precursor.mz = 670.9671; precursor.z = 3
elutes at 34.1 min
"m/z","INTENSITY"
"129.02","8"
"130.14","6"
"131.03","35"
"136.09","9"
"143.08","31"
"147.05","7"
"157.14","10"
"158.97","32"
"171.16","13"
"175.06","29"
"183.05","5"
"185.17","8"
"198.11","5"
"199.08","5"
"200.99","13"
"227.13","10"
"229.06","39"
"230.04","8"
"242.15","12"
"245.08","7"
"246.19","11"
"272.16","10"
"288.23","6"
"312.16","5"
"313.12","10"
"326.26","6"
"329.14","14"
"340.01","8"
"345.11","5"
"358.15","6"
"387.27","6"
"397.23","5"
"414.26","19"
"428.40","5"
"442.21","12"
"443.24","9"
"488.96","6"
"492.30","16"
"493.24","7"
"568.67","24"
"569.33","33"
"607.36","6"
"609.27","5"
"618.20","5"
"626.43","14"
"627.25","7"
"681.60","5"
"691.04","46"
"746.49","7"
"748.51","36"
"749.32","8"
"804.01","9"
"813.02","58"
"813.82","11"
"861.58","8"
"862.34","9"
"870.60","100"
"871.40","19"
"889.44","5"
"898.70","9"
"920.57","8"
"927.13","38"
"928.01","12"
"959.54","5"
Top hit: SALDEDEDC(+57.02)GGVRDFVAR (near certain, 99%)
Modified residues: carbamidomethylation on C9
Mass error: +2.3 ppm
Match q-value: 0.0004
Precursor neutral mass: 2009.879 Da
Order not shown by the fragments: S1-A2, V12-R13
Marked peaks: a2 at 131.03; y1-H2O at 157.14; b2 at 158.97; y1 at 175.06; y2 at 246.19; b3 at 272.16; y3 at 345.11; b4 at 387.27; y9++ at 488.96; y4 at 492.30; y4 isotope at 493.24; y10++ at 568.67; y5 at 607.36; y11++ at 626.43; y12++ at 691.04; y6-NH3 at 746.49; y13++ at 748.51; y14-H2O++ at 804.01; y14++ at 813.02; y15-H2O++ at 861.58; y7 at 862.34; y15++ at 870.60; y16++ at 927.13; y9-NH3 at 959.54

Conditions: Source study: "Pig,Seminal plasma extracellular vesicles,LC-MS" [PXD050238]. Sample source (organism): Sus scrofa domesticus. Extracellular vesicles isolated from seminal plasma by differential ultracentrifugation and 0.22 µm filtration; lysed in 8 M urea, reduced, alkylated, trypsin-digested by FASP; C18 nano-LC with 12-step separation on Orbitrap Fusion, data-dependent MS/MS. Recorded for this sample: strain: Yorkshire; material: seminal plasma extracellular vesicles; extract: ultracentrifugation-isolated vesicles, urea lysis, FASP trypsin digest. Proteins were proteolysed with trypsin. The measurements used Orbitrap Fusion as the mass spectrometer and HCD for fragmentation. Low-resolution MS/MS; allow 0.5 m/z on fragment masses.